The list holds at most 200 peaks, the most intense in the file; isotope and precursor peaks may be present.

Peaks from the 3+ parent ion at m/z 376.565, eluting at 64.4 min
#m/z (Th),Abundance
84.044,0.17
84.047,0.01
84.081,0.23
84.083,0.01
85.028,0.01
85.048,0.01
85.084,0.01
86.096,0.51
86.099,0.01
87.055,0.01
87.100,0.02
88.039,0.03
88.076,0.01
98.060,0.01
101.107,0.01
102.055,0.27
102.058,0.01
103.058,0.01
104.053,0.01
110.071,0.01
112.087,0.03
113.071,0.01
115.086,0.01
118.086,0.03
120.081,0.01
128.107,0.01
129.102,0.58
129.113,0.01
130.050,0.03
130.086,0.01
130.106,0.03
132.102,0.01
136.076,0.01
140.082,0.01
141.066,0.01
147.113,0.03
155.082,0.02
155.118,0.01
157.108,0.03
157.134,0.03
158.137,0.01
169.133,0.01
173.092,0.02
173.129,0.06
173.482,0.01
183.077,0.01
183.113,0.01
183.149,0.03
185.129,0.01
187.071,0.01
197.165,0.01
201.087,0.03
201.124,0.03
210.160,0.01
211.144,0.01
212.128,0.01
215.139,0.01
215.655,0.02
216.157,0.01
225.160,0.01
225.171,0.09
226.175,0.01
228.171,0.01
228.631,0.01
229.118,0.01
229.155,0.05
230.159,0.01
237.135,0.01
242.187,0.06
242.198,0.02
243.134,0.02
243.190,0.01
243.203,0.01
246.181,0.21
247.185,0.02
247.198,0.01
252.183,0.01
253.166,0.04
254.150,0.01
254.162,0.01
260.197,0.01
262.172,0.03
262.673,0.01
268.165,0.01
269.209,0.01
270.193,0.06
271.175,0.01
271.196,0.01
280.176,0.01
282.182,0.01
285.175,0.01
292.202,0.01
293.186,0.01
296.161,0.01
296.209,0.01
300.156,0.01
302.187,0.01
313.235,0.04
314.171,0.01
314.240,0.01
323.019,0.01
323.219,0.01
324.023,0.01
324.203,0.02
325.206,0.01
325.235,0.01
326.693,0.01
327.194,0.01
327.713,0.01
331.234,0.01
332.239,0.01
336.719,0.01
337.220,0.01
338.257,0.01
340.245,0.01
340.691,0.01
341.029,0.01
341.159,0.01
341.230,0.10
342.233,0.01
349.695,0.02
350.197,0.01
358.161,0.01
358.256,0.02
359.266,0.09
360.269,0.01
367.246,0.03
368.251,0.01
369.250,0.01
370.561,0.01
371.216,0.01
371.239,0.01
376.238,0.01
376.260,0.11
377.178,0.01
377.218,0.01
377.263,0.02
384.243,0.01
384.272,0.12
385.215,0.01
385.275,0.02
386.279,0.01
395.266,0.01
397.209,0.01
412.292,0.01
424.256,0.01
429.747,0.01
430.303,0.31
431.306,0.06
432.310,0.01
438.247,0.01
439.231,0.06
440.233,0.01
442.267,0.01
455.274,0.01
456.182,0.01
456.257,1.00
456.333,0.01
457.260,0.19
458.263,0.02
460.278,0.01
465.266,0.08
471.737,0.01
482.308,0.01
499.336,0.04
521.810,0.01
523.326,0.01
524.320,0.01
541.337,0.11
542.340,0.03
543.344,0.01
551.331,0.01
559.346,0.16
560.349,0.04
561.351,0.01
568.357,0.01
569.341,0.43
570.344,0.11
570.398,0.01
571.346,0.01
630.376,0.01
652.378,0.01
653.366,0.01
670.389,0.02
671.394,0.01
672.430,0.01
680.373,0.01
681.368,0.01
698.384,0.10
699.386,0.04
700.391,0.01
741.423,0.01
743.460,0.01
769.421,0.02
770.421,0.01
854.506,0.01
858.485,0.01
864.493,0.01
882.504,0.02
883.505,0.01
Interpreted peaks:
mz,ion
84.044,imm(E-H2O)
84.081,imm(K-NH3)
86.096,imm(L/I)
87.100,imm(L/I) 13C
88.039,imm(D)
101.107,imm(K)
102.055,imm(E)
103.058,imm(E) 13C
112.087,imm(R-NH3)
118.086,y1
129.113,a1
157.134,LA-CO internal
158.137,LA-CO internal 13C
173.092,EA-CO internal
183.077,EA-H2O internal
185.129,LA internal
187.071,AD internal
201.087,EA internal
201.124,DL-CO internal
215.139,LE-CO internal
215.655,y4++
216.157,y4++ 13C
228.171,y2-H2O
228.631,b4++
229.118,DL internal
229.155,y2-NH3
230.159,y2-NH3 13C
242.187,LK internal
242.198,a2
243.134,LE internal
243.190,LK internal 13C
243.203,a2 13C
246.181,y2
247.185,y2 13C
252.183,b2-H2O
253.166,b2-NH3
270.193,b2
271.196,b2 13C
280.176,y5++
285.175,b5++
296.161,LEA-H2O internal
300.156,LAD internal
313.235,a3
314.171,LEA internal
314.240,a3 13C
323.219,b3-H2O
324.203,b3-NH3
325.206,b3-NH3 13C
327.713,y6-H2O++
336.719,y6++
337.220,y6++ 13C
340.691,b6-H2O++
341.230,b3
342.233,b3 13C
349.695,b6++
350.197,b6++ 13C
358.161,DLE internal
359.266,y3
360.269,y3 13C
370.561,precursor-H2O+++
385.215,b7++
412.292,y4-H2O
429.747,y8++
430.303,y4
431.306,y4 13C
432.310,y4 13C2
438.247,b4-H2O
439.231,b4-NH3
440.233,b4-NH3 13C
442.267,EALK internal
456.257,b4
457.260,b4 13C
458.263,b4 13C2
541.337,y5-H2O
542.340,y5-H2O 13C
543.344,y5-H2O 13C2
551.331,b5-H2O
559.346,y5
560.349,y5 13C
561.351,y5 13C2
569.341,b5
570.344,b5 13C
571.346,b5 13C2
670.389,a6
671.394,a6 13C
672.430,y6
680.373,b6-H2O
698.384,b6
699.386,b6 13C
700.391,b6 13C2
741.423,a7
769.421,b7
770.421,b7 13C
854.506,a8
864.493,b8-H2O
882.504,b8
883.505,b8 13C
Possible identities:
1. RLADLEALKV	0.99
Molecular formula: C50H90N14O15; Taxon: Homo sapiens; Order taken from the database: R1-L2

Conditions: In terms of species, the sample is from Homo sapiens. The sample: run type: fraction series; strain: SK-N-MC expressing HLA-A*02:01; material: cells; health: Ewing sarcoma; treatment: interferon gamma; dose: 100 IU/mL; time: 24 h; extract: HLA class I peptides (bb7.2 immunoprecipitation); fraction: 3. The peptides under study were measured in the absence of a protease digestion step. Instrument used: Orbitrap Fusion. Fragmentation used: HCD.